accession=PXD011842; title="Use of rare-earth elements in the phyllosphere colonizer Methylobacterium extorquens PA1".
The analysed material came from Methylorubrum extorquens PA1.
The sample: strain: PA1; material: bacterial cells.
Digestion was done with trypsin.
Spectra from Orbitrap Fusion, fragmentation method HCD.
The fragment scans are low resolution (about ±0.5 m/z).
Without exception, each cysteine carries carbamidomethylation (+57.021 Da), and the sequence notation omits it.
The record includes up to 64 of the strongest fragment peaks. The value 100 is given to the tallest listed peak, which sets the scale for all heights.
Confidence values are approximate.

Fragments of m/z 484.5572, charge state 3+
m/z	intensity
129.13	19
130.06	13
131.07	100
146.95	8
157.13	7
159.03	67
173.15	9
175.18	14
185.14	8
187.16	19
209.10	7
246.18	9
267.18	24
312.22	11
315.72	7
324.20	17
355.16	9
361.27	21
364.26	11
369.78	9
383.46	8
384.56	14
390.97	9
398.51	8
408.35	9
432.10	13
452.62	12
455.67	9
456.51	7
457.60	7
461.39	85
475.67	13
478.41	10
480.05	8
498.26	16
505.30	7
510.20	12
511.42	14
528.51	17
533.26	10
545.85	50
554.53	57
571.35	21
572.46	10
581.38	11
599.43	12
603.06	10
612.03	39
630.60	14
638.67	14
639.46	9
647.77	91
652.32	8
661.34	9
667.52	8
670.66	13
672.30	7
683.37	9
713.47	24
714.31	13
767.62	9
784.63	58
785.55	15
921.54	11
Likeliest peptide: SAADWHANTHWR (0.99)
Chemical formula: C64H86N22O18 | Monoisotopic mass: 1450.6490 Da | Bond coverage: 10 of 11 | From protein: Glycosyltransferase (KEC54_08020, A0AAX3WLT2) | Protein positions: 409-420 | Species: Methylorubrum extorquens | Precursor neutral mass: 1450.650 Da
Fragment annotation:
mz,ion
131.07,a2
647.77,y10^2
461.39,y7^2
784.63,y6
554.53,y8^2
612.03,y9^2
713.47,y5
361.27,y2
498.26,y3
785.55,y6 13C
175.18,y1
432.10,y10^3
714.31,y5 13C
599.43,y4
921.54,y7
581.38,y4-H2O
157.13,y1-H2O